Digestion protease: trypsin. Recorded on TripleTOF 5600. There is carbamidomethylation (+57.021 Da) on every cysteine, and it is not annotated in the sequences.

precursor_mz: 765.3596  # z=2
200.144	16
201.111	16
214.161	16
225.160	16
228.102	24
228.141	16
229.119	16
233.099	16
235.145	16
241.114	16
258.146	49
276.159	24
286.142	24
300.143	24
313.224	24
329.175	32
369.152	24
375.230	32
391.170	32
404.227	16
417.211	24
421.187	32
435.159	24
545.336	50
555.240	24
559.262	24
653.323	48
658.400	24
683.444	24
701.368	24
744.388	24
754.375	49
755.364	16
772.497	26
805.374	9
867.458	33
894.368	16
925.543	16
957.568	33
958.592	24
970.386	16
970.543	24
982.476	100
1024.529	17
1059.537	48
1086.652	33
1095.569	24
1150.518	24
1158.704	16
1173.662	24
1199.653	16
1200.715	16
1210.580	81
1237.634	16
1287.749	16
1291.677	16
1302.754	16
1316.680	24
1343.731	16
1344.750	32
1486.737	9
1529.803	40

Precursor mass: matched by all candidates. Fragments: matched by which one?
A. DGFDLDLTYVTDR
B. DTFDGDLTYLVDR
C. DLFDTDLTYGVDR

A
b and y ions matched in the spectrum: 7 for A, 0 for B and 1 for C.

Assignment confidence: 99%
Fragment ions:
435.159 b4
653.323 y5
754.375 y6
867.458 y7
982.476 y8
1095.569 y9
1210.580 y10